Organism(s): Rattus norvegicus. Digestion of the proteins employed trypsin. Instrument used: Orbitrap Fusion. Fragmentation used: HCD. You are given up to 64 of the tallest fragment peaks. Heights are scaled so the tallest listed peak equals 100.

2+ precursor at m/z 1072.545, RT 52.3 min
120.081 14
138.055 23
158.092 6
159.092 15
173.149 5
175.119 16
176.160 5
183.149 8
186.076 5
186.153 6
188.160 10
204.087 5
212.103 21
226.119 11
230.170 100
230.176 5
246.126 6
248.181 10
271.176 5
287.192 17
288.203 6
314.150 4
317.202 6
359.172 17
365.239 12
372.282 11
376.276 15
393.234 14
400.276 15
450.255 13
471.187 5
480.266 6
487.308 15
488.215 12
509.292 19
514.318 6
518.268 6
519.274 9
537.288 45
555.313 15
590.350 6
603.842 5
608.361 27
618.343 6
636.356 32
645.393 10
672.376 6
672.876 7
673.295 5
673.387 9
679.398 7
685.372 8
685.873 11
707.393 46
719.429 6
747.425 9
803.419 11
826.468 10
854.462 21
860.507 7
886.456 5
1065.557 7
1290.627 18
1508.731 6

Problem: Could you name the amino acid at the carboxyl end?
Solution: Arginine (R).

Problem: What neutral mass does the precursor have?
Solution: From (m/z − 1.00728) × 2 we get 2143.075 Da.

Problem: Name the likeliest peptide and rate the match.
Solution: [TMT6plex]-YGSVAFPNFEQGVAC[Carbamidomethyl]LR
Assignment confidence: high, 99%

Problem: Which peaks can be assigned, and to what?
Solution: 175.119 y1+; 288.203 y2+; 519.274 y4+; 618.343 y5+; 803.419 y7+; 1290.627 y11+; 1508.731 y13+; 393.234 b1+; 450.255 b2+; 537.288 b3+; 636.356 b4+; 707.393 b5+; 854.462 b6+; 1065.557 b8+; 158.092 y1-NH3+; 271.176 y2-NH3+; 365.239 a1+; 509.292 a3+; 608.361 a4+; 679.398 a5+; 826.468 a6+; 359.172 internal-FPN; 488.215 internal-PNFE; 673.295 internal-PNFEQG; 120.081 imm F; 230.170 cleaved tag

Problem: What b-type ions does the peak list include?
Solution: b1, b2, b3, b4, b5, b6 and b8.

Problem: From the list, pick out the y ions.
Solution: y1, y2, y4, y5, y7, y11 and y13.